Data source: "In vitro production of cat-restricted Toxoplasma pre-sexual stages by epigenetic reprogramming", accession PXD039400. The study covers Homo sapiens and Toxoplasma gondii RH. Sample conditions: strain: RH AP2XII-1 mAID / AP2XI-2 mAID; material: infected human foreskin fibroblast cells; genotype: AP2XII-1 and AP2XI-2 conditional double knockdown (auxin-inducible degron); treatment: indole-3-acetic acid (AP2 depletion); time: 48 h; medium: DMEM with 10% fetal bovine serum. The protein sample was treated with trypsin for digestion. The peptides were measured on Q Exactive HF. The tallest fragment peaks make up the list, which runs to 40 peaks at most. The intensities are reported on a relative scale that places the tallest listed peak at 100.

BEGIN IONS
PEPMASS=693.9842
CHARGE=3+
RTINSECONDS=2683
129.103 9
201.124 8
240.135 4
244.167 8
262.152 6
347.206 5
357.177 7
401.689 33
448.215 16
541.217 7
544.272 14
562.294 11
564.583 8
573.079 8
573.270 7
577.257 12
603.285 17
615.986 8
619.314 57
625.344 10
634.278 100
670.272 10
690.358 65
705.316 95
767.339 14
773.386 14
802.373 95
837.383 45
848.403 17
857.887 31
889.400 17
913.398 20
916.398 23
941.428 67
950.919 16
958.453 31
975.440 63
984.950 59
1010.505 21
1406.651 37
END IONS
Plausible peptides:
1. DLQADQTGSAAGQM[Oxidation]AGSQTAR (prob. 90%)
Monoisotopic mass: 2078.9287 Da; Explained intensity: 30%; Bonds covered: 8 of 20; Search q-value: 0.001; Protein match: Uncharacterized protein (BN1205_103080, B6KFT9); Precursor neutral mass: 2078.931 Da; Stretches of unproven order: D1-Q3, A4-Q6, T7-S9, A10-Q13, S17-Q18, T19-R21
Peak labels:
347.206	y3
562.294	y5
619.314	y6
690.358	y7
837.383	y8
705.316	y15^2
357.177	b3
916.398	b9
773.386	y8-64
201.124	a2